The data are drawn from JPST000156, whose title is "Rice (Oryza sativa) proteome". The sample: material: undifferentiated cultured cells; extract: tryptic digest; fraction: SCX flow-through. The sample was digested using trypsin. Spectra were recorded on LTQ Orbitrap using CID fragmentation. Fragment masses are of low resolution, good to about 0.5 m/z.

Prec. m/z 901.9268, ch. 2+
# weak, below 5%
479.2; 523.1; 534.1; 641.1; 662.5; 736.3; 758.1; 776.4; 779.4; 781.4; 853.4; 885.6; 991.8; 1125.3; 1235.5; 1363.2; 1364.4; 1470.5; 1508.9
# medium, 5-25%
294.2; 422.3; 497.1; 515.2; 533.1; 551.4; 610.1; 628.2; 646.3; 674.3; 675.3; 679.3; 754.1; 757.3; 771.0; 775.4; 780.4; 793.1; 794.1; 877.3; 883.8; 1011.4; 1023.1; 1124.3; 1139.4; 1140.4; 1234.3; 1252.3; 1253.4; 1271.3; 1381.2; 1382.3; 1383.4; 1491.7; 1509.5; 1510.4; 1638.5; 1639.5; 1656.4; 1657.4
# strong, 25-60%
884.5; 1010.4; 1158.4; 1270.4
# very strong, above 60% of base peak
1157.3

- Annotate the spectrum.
  294.2 = y2, 422.3 = y3, 515.2 = b6-H2O, 628.2 = b7-H2O, 646.3 = b7, 679.3 = y5, 779.4 = y13++, 780.4 = y6, 781.4 = y6 isotope, 793.1 = b8, 794.1 = b8 isotope, 877.3 = y7-H2O, 1010.4 = y8, 1011.4 = y8 isotope, 1023.1 = b10, 1124.3 = b11, 1125.3 = b11 isotope, 1139.4 = y9-H2O, 1157.3 = y9, 1158.4 = y9 isotope, 1234.3 = b12-H2O, 1252.3 = b12, 1253.4 = b12 isotope, 1270.4 = y10, 1271.3 = y10 isotope, 1381.2 = b13, 1382.3 = b13 isotope, 1470.5 = y12, 1509.5 = b14, 1510.4 = b14 isotope, 1638.5 = b15-H2O, 1656.4 = b15, 1657.4 = b15 isotope

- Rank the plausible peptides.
    SSASSLLFDDTQEQFK (99%)

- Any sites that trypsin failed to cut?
  No missed sites.

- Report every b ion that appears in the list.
  b7, b8, b10, b11, b12, b13, b14 and b15.

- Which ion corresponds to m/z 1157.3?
  Peak m/z 1157.3 -> y9: the last 9 residues (FDDTQEQFK), charge 1+.